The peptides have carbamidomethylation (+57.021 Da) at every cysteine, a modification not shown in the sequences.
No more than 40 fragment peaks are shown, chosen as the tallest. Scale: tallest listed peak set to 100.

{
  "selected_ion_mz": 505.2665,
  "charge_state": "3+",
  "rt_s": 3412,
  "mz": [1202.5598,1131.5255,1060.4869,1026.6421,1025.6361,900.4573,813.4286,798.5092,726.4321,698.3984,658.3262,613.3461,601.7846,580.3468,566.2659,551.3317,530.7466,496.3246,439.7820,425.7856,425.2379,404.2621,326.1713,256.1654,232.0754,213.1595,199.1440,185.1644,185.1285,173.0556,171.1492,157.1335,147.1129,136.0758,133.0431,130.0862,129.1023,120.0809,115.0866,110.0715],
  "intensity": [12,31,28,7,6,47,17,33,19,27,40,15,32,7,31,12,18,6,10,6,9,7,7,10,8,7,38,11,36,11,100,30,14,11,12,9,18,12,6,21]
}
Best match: VVLAACSDFFRTK, probability 0.99
Elemental formula: C68H108N18O19S; Calculated monoisotopic mass: 1512.7759 Da; Explained intensity: 78%; Organism: Homo sapiens
Fragment ions:
  120.0809 immonium F
  129.1023 y1-H2O
  130.0862 y1-NH3
  133.0431 immonium C(cam)
  147.1129 y1
  157.1335 internal LA-CO
  171.1492 a2
  185.1285 internal LA
  185.1644 internal VL-CO
  199.1440 b2
  213.1595 internal VL
  232.0754 internal AC
  256.1654 internal LAA
  404.2621 y3
  530.7466 y8++
  551.3317 y4
  566.2659 y9++
  601.7846 y10++
  658.3262 y11++
  698.3984 y5
  813.4286 y6
  900.4573 y7
  1060.4869 y8
  1131.5255 y9
  1202.5598 y10

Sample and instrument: Taxonomy: Homo sapiens. The sample: strain: U2OS; treatment: hydroxyurea; time: 24 h; extract: His10-SUMO-2 conjugate purification (denaturing). The digestion used trypsin. The technique used to fragment the peptides was HCD.